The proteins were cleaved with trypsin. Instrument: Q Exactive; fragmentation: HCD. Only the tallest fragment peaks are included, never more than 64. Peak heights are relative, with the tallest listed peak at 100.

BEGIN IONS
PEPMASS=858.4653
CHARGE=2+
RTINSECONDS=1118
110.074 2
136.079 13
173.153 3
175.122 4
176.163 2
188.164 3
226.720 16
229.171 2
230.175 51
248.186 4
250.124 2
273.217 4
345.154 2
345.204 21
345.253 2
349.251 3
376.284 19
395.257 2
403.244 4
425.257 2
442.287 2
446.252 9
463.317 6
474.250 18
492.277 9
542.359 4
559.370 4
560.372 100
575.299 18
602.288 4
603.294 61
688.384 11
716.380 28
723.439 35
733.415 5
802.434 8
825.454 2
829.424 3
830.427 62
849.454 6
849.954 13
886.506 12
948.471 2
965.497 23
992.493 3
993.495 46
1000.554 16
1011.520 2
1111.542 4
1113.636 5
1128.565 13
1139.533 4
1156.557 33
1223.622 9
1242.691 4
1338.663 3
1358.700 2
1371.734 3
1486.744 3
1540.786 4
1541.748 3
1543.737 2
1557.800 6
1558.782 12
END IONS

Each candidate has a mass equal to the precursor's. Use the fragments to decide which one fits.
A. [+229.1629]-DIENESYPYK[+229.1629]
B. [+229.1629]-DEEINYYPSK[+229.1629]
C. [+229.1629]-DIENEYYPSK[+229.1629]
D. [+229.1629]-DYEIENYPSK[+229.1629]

Answer: B, [+229.1629]-DEEINYYPSK[+229.1629]. The matched b and y ions number 5 for A, 16 for B, 10 for C and 8 for D.

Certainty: very strong
Ion assignments: [(560.372, "y3"), (830.427, "b5"), (603.294, "b3"), (230.175, "cleaved tag"), (993.495, "b6"), (723.439, "y4"), (1156.557, "b7"), (716.380, "b4"), (965.497, "a6"), (345.204, "b1"), (376.284, "y1"), (474.250, "b2"), (575.299, "a3"), (1000.554, "y6"), (849.954, "precursor-NH3 2+"), (136.079, "imm(Y)"), (1128.565, "a7"), (886.506, "y5"), (688.384, "a4"), (446.252, "a2"), (802.434, "a5"), (463.317, "y2"), (849.454, "precursor-H2O 2+"), (1113.636, "y7"), (542.359, "y3-H2O"), (1139.533, "b7-NH3"), (1242.691, "y8"), (1371.734, "y9")]